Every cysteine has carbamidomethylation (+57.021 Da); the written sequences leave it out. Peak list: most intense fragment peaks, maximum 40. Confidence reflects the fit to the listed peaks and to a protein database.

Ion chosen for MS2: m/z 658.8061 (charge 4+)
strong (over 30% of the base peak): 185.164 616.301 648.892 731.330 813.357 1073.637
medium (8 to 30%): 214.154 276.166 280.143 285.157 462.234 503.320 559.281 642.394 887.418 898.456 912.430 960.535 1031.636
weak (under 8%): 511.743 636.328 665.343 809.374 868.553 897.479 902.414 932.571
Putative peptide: KVSDYFRDFIGCQEGVDGPGETR
Confidence in the match: 0.90
PTMs: only the fixed ones
Error: -2.7 ppm
Cleavages seen: 7 of 22
Protein match: Nucleoid-associated protein PP_0973 (PP_0973, Q88P80)
Location: 180-202
Order not fixed by the main ion series: K1-I10, G11-E14, G15-V16, G20-E21, T22-R23
Labelled peaks: y7 = 731.330, y6 = 616.301, y5 = 559.281, y5^2 = 280.143, y9 = 887.418, y4 = 462.234, y2 = 276.166, b10^2 = 636.328

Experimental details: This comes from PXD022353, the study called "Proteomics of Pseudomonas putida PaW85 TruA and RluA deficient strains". Species: Pseudomonas putida KT2440. The sample: strain: PaW85 (KT2440 isogenic); material: whole cells; genotype: truA deletion; medium: M9 glucose + casamino acids; time: mid-log phase. The proteins underwent trypsin digestion. The mass spectrometer used for acquisition was LTQ Orbitrap XL.